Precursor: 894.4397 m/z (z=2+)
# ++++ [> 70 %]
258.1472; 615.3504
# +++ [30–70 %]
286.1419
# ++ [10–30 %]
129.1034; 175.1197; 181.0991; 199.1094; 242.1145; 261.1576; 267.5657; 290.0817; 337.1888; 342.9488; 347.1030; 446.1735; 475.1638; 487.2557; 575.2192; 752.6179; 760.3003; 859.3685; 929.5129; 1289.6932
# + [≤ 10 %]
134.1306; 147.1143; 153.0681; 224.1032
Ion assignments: 129.10: y1-H2O, 147.11: y1, 224.10: int(PGS-H2O), 242.11: int(PGS), 258.15: a2, 261.16: y2, 286.14: b2, 290.08: int(C[Carbamidomethyl]E), 347.10: int(C[Carbamidomethyl]EG), 446.17: b3, 475.16: int(C[Carbamidomethyl]EGQ), 575.22: b4, 615.35: y6, 760.30: b6, 859.37: b7, 929.51: y9
Call: [Carbamidomethyl]-DIC[Carbamidomethyl]EGQVNSLPGSINK (70%)
Observed mass: 1786.865 Da

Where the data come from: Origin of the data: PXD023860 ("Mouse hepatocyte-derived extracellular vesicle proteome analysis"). The sample material stems from Mus musculus. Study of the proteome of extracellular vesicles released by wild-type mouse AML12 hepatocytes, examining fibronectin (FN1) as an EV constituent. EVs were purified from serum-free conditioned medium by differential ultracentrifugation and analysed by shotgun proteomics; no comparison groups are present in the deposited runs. Sample details: strain: AML12; material: extracellular vesicles from hepatocyte conditioned medium; genotype: wild type; medium: serum-free medium; time: 48 h conditioning; extract: ultracentrifugation EV pellet. The protein sample was treated with trypsin for digestion. Instrument for these spectra: Q Exactive.